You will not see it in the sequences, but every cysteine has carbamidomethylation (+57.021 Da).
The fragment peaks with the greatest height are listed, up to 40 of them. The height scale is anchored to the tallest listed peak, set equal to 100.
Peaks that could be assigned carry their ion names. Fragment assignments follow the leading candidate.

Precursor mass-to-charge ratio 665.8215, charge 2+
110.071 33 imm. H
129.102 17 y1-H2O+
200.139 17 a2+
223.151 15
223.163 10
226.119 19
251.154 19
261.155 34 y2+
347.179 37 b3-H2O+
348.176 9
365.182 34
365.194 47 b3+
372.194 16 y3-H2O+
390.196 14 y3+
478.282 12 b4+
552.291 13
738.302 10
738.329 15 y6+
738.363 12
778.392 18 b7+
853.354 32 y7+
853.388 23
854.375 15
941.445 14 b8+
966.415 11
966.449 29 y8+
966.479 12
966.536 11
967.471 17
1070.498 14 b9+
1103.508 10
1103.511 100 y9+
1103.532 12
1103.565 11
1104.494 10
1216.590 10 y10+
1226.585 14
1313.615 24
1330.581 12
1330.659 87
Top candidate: NLHIDGQYENK
Conf.: very high
Mods: none
Formula: C57H87N17O20
Calculated mass: 1329.6313 Da
Mass error: -2.2 ppm
Order not fixed by the main ion series: G6-Q7, N10-K11

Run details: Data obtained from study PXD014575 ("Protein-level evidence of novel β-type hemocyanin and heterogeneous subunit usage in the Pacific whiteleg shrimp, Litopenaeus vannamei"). The sample was obtained from Penaeus vannamei. Recorded for this sample: material: hemolymph. Proteolytic enzyme: trypsin. Measurements were performed with TripleTOF 5600 as the instrument.